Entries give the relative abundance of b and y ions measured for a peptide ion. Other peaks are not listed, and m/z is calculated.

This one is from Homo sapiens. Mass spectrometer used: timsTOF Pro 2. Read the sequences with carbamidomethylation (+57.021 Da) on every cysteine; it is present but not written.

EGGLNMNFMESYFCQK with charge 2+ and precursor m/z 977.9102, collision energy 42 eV
<peaks>
244.093 ... 664 <b3>
435.202 ... 1000 <y3>
471.220 ... 439 <b5>
582.270 ... 365 <y4>
602.260 ... 290 <b6>
716.303 ... 607 <b7>
745.334 ... 308 <y5>
832.366 ... 757 <y6>
863.372 ... 486 <b8>
961.408 ... 542 <y7>
994.412 ... 103 <b9>
1092.449 ... 393 <y8>
1123.455 ... 486 <b10>
1210.487 ... 224 <b11>
1239.517 ... 103 <y9>
1353.560 ... 589 <y10>
1373.550 ... 393 <b12>
1484.601 ... 243 <y11>
1598.644 ... 93 <y12>
</peaks>

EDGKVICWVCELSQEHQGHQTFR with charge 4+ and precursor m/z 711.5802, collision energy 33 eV
<peaks>
401.692 ... 363 <b7^2>
423.235 ... 618 <y3>
437.220 ... 549 <y7^2>
494.731 ... 1000 <b8^2>
505.749 ... 902 <y8^2>
529.262 ... 157 <b5>
544.266 ... 127 <b9^2>
551.294 ... 510 <y4>
570.271 ... 108 <y9^2>
642.346 ... 382 <b6>
677.816 ... 559 <y11^2>
688.353 ... 323 <y5>
688.802 ... 265 <b11^2>
734.358 ... 804 <y12^2>
745.374 ... 245 <y6>
798.879 ... 353 <y13^2>
802.376 ... 118 <b7>
852.890 ... 206 <b14^2>
873.433 ... 431 <y7>
878.895 ... 863 <y14^2>
928.429 ... 284 <y15^2>
988.456 ... 245 <b8>
1010.492 ... 471 <y8>
1021.469 ... 118 <y16^2>
1087.524 ... 343 <b9>
1139.534 ... 216 <y9>
1267.593 ... 480 <y10>
1354.625 ... 137 <y11>
1376.597 ... 118 <b11>
</peaks>

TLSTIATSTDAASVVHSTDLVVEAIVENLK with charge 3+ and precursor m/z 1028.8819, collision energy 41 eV
<peaks>
302.171 ... 608 <b3>
374.240 ... 98 <y3>
403.219 ... 422 <b4>
503.282 ... 1000 <y4>
516.303 ... 745 <b5>
587.340 ... 461 <b6>
602.351 ... 373 <y5>
688.388 ... 127 <b7>
715.435 ... 608 <y6>
786.472 ... 225 <y7>
876.467 ... 431 <b9>
915.515 ... 118 <y8>
976.539 ... 304 <y18^2>
986.497 ... 931 <b20^2>
1012.057 ... 431 <y19^2>
1014.583 ... 422 <y9>
1047.576 ... 225 <y20^2>
1105.089 ... 804 <y21^2>
1113.651 ... 461 <y10>
1155.613 ... 314 <y22^2>
1199.129 ... 608 <y23^2>
1220.600 ... 392 <b13>
1249.653 ... 716 <y24^2>
1285.171 ... 451 <y25^2>
1341.714 ... 461 <y26^2>
1341.762 ... 353 <y12>
1392.237 ... 363 <y27^2>
1418.737 ... 382 <b15>
1435.753 ... 510 <y28^2>
1666.901 ... 245 <y15>
</peaks>

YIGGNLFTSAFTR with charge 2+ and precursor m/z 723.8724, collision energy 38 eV
<peaks>
276.167 ... 381 <y2>
334.176 ... 333 <b3>
391.198 ... 540 <b4>
423.235 ... 238 <y3>
494.272 ... 325 <y4>
581.304 ... 476 <y5>
618.325 ... 79 <b6>
682.352 ... 1000 <y6>
829.420 ... 460 <y7>
942.504 ... 603 <y8>
1056.547 ... 373 <y9>
1113.569 ... 389 <y10>
1170.590 ... 793 <y11>
1171.578 ... 683 <b11>
1283.674 ... 397 <y12>
</peaks>

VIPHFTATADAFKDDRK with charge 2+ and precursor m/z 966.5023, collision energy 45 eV
<peaks>
418.241 ... 930 <y3>
447.271 ... 737 <b4>
533.268 ... 1000 <y4>
594.340 ... 193 <b5>
695.388 ... 597 <b6>
808.431 ... 211 <y6>
879.468 ... 263 <y7>
938.509 ... 193 <b9>
994.495 ... 211 <y8>
1237.617 ... 614 <y11>
1338.665 ... 228 <y12>
1485.733 ... 421 <y13>
1514.764 ... 175 <b14>
</peaks>

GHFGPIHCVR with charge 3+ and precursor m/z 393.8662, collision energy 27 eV
<peaks>
274.187 ... 663 <y2>
342.156 ... 270 <b3>
399.178 ... 686 <b4>
434.218 ... 427 <y3>
571.277 ... 1000 <y4>
609.314 ... 112 <b6>
684.361 ... 236 <y5>
838.435 ... 618 <y7>
</peaks>